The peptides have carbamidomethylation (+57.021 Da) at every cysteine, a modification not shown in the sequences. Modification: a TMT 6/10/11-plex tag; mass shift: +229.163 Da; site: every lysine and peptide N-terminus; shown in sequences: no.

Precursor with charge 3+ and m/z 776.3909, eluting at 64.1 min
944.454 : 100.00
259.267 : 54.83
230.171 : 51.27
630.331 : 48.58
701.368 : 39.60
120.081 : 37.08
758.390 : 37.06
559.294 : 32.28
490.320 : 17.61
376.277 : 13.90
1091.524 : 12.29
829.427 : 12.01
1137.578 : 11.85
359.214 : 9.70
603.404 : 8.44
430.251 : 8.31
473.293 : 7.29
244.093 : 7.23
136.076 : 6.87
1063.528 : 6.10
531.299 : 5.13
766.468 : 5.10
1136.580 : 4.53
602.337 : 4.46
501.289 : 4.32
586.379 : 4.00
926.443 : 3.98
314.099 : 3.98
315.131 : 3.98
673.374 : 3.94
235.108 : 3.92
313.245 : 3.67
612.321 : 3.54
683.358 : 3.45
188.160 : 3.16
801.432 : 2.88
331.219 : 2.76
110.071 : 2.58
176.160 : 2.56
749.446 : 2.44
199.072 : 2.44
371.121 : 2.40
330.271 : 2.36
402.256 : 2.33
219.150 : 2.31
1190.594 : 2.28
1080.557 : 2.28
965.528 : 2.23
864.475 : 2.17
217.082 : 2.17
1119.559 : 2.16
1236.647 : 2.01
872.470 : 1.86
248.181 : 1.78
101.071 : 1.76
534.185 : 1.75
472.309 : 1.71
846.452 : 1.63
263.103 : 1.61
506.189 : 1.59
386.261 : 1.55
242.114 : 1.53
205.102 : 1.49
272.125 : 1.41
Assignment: unknown

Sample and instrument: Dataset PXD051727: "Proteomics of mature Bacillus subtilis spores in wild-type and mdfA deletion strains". The sample originates from Bacillus subtilis PY79. Experimental condition: strain: PY79; material: mature spores; extract: high pH reversed-phase peptide fraction; fraction: 1. Protein cleavage by trypsin. The mass spectrometer used for acquisition was Orbitrap Fusion.